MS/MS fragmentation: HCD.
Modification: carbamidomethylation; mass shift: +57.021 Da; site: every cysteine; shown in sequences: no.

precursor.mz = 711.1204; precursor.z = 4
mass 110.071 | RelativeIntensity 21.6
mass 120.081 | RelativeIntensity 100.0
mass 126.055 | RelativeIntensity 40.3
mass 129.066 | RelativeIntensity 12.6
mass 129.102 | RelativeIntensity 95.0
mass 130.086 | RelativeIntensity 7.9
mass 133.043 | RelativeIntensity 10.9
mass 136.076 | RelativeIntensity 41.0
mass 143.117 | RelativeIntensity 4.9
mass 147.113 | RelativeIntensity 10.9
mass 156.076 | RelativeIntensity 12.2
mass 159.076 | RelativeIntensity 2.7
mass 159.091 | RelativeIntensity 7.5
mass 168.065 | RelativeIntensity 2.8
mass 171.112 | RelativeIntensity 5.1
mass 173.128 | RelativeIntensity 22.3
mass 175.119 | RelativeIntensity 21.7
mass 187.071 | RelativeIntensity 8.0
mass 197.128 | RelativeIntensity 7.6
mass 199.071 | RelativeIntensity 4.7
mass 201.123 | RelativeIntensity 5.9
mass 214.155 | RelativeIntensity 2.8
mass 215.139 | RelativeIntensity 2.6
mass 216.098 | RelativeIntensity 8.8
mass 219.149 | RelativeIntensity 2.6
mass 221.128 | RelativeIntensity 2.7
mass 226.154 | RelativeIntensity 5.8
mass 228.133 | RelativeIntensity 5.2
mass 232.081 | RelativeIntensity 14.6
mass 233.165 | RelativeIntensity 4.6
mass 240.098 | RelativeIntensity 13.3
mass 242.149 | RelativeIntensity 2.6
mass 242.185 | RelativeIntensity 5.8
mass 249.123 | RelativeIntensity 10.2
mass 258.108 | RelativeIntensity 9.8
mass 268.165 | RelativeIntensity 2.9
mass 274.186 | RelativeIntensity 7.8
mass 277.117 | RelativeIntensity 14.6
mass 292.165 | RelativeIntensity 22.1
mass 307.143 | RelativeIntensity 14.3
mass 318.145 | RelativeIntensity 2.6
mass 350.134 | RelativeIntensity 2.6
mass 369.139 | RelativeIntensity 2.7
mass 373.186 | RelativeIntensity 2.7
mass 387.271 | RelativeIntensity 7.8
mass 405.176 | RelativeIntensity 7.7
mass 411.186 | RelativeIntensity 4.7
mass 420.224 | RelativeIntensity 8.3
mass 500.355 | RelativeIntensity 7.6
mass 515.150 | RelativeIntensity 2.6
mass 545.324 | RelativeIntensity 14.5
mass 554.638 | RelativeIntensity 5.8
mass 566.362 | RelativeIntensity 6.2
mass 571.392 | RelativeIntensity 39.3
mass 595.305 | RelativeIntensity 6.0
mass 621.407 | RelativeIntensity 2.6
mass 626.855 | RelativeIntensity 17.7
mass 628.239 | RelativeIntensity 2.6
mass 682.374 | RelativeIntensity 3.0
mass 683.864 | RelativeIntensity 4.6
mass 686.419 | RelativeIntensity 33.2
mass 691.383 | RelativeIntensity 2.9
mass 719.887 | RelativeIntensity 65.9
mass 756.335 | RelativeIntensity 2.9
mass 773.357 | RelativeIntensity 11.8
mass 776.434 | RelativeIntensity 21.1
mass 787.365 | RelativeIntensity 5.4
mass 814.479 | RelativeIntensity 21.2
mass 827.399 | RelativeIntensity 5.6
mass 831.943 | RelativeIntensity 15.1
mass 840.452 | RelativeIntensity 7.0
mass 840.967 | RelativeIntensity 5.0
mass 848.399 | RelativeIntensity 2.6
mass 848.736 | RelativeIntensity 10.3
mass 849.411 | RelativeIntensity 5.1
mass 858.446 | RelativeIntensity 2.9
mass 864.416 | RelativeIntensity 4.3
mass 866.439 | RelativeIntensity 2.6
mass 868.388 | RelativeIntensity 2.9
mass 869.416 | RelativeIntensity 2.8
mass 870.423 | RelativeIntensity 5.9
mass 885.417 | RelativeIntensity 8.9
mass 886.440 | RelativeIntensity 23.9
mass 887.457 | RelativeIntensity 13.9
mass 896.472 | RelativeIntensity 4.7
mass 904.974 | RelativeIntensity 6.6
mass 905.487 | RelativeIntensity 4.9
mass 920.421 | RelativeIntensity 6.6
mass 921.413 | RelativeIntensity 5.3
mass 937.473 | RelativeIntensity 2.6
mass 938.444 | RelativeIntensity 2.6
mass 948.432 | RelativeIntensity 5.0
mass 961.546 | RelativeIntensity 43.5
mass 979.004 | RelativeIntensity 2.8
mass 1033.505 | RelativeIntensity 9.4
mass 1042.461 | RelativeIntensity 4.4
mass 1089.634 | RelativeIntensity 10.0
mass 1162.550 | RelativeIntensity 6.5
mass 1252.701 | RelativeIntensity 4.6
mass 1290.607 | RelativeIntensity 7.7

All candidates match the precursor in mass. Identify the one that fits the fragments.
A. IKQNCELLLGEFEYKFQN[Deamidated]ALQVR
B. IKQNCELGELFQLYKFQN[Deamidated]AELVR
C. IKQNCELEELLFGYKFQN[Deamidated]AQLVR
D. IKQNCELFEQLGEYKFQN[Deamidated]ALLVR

It is D, IKQNCELFEQLGEYKFQN[Deamidated]ALLVR.

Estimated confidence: 98%
Ions assigned: {"imm(F)": 120.081, "y12(2+)": 719.887, "y8": 961.546, "imm(Y)": 136.076, "y5": 571.392, "y6": 686.419, "b7": 886.440, "YK internal": 292.165, "y1": 175.119, "y7": 814.479, "y13(2+)": 776.434, "y10(2+)": 626.855, "y14-17(2+)": 831.943, "FE internal": 277.117, "y9(2+)": 545.324, "EQ-18 internal": 240.098, "b6": 773.357, "imm(C(cam))": 133.043, "FE-28 internal": 249.123, "y9": 1089.634, "EQ internal": 258.108, "b8": 1033.505, "GE internal": 187.071, "y2": 274.186, "y3": 387.271, "b10": 1290.607, "FEQ internal": 405.176, "y4": 500.355, "y14(2+)": 840.452, "y15(2+)": 904.974, "b9": 1162.550, "b2": 242.185, "LG internal": 171.112, "LG-28 internal": 143.117, "y15-17(2+)": 896.472, "y10": 1252.701, "y11-18(2+)": 682.374, "y11(2+)": 691.383, "a7": 858.446, "b6-17": 756.335, "b14-17(2+)": 868.388, "b7-17": 869.416, "QL-28 internal": 214.155, "GE-28 internal": 159.076, "QL internal": 242.149, "GEY internal": 350.134}